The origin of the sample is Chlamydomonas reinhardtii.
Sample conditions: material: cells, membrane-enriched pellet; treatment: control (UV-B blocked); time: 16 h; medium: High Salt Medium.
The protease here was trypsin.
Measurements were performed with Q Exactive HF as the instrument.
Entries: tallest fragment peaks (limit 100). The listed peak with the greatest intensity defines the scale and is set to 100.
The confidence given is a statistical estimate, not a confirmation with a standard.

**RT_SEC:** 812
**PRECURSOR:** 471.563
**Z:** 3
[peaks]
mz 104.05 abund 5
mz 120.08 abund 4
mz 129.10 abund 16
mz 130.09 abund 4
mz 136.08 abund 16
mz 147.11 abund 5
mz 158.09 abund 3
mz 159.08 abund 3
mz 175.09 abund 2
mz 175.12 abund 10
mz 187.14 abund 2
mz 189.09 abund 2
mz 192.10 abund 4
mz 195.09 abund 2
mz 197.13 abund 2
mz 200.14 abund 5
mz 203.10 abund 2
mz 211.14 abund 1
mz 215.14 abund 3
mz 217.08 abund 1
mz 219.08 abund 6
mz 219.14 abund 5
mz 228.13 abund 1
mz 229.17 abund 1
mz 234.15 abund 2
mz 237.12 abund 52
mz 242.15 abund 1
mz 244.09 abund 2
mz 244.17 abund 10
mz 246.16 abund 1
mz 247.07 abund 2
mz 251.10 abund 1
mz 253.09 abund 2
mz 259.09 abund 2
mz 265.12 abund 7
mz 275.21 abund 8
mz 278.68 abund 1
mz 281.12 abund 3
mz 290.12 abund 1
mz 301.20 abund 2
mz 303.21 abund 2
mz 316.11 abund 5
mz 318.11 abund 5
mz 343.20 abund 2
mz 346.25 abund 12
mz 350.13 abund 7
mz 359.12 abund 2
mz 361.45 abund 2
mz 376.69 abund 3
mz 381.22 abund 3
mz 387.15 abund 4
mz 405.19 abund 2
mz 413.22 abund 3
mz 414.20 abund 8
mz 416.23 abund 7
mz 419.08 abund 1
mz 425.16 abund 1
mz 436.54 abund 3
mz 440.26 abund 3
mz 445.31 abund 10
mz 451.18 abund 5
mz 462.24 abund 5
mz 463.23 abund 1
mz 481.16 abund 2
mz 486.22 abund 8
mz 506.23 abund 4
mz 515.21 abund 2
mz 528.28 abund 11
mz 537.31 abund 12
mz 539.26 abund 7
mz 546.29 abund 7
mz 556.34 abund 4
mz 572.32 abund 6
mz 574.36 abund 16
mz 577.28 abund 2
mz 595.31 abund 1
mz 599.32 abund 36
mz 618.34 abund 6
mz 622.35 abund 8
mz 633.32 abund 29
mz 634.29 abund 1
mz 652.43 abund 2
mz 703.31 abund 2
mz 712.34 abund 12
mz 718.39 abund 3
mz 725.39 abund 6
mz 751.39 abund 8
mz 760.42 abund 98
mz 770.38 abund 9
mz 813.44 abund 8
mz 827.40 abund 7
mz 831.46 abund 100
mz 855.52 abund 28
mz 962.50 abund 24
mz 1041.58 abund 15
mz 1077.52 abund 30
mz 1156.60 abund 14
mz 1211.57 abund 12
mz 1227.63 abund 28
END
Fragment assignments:
ion	m/z
y1 +K	147.11
y2 +K	275.21
y3 +A	346.25
y4 +V	445.31
y5 +E	574.36
y7 +GE	760.42
y8 +A	831.46
y8++	416.23
y9 +M	962.50
y10 +D	1077.52
y10++	539.26
b2 +TY	265.12
b4 +AD	451.18
y1-H2O	129.10
y1-NH3	130.09
y5-H2O	556.34
y5-H2O++	278.68
y6-H2O++	343.20
y8-H2O	813.44
a2	237.12
int AK	200.14
int DM-CO	219.08
int DM	247.07
int EE	259.09
int GEE	316.11
int ADM	318.11
int YAD	350.13
int AGEE	387.15
M immonium	104.05
Y immonium	136.08
Candidates, best first: {"TYADMAGEEVAKK": "99%"}
Chemical formula: C60H97N15O22S
Calculated mass: 1411.6653 Da
Share of listed intensity explained: 55%
Cleavages seen: 10 of 12
Source protein: CR057 protein (CHLRE_03g172300v5, Q84X74)
Location: 144-156
Organism: Chlamydomonas reinhardtii
Measured neutral mass: 1411.667 Da
Residues whose order the peaks leave open: T1-Y2, G7-E8